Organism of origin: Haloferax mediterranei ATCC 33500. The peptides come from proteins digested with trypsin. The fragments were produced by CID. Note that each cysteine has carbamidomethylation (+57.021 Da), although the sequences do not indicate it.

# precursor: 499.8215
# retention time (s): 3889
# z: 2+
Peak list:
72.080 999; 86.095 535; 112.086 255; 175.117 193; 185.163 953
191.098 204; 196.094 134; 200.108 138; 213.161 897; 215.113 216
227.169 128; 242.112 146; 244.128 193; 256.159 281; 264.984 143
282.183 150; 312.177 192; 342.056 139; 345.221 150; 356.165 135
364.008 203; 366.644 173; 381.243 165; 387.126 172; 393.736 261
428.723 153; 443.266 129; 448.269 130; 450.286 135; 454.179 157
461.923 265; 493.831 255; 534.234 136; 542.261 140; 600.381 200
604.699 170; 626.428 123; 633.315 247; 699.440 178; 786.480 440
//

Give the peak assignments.
175.117: y(1), 345.221: y(3), 600.381: y(6), 699.440: y(7), 786.480: y(8), 450.286: y(9)++, 213.161: b(2), 215.113: y(2)-NH3, 282.183: b(3)-H2O, 381.243: b(4)-H2O, 185.163: a(2), 244.128: int. SVG, 72.080: imm V, 86.095: imm L/I, 112.086: imm R-NH3

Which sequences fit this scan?
VLSVGVVIGR
Estimated confidence: 99%